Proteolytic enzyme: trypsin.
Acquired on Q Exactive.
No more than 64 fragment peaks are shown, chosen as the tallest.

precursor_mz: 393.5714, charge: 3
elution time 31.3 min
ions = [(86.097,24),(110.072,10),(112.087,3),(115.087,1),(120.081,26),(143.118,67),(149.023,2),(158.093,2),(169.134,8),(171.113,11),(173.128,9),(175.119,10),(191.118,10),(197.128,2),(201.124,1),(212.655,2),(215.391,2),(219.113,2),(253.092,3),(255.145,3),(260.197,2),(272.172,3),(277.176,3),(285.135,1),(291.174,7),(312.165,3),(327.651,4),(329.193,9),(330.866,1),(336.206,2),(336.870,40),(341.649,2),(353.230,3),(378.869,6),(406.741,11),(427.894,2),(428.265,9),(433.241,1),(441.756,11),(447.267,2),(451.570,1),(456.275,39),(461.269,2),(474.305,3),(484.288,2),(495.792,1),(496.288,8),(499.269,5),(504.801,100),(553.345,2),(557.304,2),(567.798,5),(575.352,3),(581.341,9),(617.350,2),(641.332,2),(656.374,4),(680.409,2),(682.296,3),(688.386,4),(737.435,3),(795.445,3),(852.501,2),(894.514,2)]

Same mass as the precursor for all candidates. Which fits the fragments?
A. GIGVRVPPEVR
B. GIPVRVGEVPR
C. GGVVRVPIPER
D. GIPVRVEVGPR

The answer is GIPVRVEVGPR, option D. Looking at matched b and y ions, we get 4 for A, 8 for B, 1 for C and 10 for D.

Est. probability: 0.99
Matched peaks: 175.119 is y1 | 272.172 is y2 | 329.193 is y3 | 428.265 is y4 | 557.304 is y5 | 656.374 is y6 | 406.741 is y7^2 | 456.275 is y8^2 | 504.801 is y9^2 | 336.870 is y9^3 | 171.113 is b2 | 158.093 is y1-NH3 | 255.145 is y2-NH3 | 312.165 is y3-NH3 | 795.445 is y7-NH3 | 894.514 is y8-NH3 | 447.267 is y8-H2O^2 | 495.792 is y9-H2O^2 | 496.288 is y9-NH3^2 | 143.118 is a2 | 169.134 is internal PV-CO | 197.128 is internal PV | 353.230 is internal PVR | 484.288 is internal VRVE | 581.341 is internal PVRVE | 680.409 is internal PVRVEV | 86.097 is imm(L/I) | 112.087 is imm(R-NH3)